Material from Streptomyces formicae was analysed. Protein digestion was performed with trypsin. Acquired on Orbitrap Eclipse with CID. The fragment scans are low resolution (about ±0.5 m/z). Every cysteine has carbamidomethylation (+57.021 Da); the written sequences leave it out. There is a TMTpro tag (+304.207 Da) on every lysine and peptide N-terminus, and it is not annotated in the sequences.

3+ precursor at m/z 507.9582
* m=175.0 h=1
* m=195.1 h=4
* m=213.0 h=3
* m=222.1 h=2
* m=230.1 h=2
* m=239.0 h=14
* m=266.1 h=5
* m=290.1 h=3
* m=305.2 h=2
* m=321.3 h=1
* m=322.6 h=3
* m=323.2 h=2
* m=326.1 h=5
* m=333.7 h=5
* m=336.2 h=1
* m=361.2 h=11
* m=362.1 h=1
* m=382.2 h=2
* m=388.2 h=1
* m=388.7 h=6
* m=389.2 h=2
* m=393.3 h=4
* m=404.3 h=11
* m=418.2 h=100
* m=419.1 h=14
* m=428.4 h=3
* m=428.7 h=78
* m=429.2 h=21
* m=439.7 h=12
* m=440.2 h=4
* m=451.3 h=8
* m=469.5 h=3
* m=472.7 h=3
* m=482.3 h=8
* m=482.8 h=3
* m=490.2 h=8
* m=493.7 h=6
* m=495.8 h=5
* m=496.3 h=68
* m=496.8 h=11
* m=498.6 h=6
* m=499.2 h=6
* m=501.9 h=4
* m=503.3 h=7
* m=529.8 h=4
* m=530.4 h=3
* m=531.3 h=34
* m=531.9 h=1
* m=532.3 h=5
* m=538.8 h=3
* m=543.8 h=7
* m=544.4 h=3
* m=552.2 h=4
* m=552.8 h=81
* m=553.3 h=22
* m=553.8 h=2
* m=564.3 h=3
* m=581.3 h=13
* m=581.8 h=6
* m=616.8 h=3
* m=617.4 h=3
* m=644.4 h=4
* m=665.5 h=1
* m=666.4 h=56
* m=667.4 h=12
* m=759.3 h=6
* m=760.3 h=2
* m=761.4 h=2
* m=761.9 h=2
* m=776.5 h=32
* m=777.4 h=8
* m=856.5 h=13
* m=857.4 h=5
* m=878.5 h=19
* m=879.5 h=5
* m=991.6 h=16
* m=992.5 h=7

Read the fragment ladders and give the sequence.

Precursor m/z 507.9582, charge 3+, neutral mass 1520.853 Da.

y ions read from the C-terminal end; the starting point is water plus a proton (19.018):
y2 290.1: +271.1 = a gap consistent with D + R
y3 361.2: +71.1 = A
y4 418.2: +57.0 = G
y5 531.3: +113.1 = L/I
y6 644.4: +113.1 = L/I
y7 759.3: +114.9 = D
y8 856.5: +97.2 = P
How far from the last y ion to MH+? 665.4 = a gap of unknown composition

b-ion ladder, read starting at the N-terminus, from a single proton (1.007):
b1 404.3: +403.3 = V with the terminal +304.21
b2 503.3: +99.0 = V
b3 666.4: +163.1 = Y
b5 878.5: +212.1 = a gap consistent with D + P, or L/I + V
b6 991.6: +113.1 = L/I

The steps fix VVYPDLLGA(271.1 Da), where a mass stands for residues that they leave open. Any L could be I.

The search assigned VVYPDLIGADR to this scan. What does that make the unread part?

DR accounts for the 271.1 gap (calc. 271.128).
Peptide mass: 1520.852 Da (calculated).

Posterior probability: 99%
Peak assignments:
y5++ 266.1
y2 290.1
y6++ 322.6
y3 361.2
y3 13C 362.1
b1 404.3
y4 418.2
y4 13C 419.1
y8++ 428.7
b5++ 439.7
b6++ 496.3
b2 503.3
y5 531.3
b7++ 552.8
b8++ 581.3
y6 644.4
b3 666.4
b3 13C 667.4
y7 759.3
y7 13C 760.3
y8 856.5
y8 13C 857.4
b5 878.5
b5 13C 879.5
b6 991.6
b6 13C 992.5